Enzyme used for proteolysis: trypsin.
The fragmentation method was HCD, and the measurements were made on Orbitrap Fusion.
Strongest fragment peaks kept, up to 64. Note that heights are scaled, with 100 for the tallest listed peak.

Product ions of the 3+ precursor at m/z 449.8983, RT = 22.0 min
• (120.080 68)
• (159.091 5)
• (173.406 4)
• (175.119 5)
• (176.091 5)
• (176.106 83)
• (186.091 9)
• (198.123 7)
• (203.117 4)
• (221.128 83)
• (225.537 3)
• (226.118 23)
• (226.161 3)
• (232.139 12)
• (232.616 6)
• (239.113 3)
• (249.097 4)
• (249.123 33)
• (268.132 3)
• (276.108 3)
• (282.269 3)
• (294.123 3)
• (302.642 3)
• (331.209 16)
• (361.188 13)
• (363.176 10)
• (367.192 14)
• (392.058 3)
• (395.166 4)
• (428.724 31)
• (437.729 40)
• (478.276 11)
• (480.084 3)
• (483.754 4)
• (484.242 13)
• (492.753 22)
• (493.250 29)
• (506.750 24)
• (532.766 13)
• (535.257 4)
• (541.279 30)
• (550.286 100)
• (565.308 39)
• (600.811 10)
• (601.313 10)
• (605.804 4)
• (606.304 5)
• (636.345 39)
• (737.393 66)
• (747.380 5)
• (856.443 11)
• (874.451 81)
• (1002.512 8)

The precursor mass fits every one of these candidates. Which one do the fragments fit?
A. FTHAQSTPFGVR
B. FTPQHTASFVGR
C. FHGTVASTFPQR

B = FTPQHTASFVGR. Matched ions (b and y): 6 for A, 13 for B and 2 for C.

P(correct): 0.99
Peaks accounted for: 550.286 = y10++, 221.128 = a2, 874.451 = y8, 120.080 = immonium F, 737.393 = y7, 437.729 = y8++, 636.345 = y6, 565.308 = y5, 249.123 = b2, 428.724 = y8-H2O++, 541.279 = y10-H2O++, 493.250 = y9-NH3++, 226.118 = int. PQ, 492.753 = y9-H2O++, 331.209 = y3, 367.192 = y10+++, 232.139 = y2, 856.443 = y8-H2O, 478.276 = y4, 363.176 = int. PQH, 601.313 = y11++ 13C, 600.811 = y11++, 1002.512 = y9, 198.123 = int. PQ-CO, 175.119 = y1, 535.257 = int. PQHTA, 239.113 = int. HT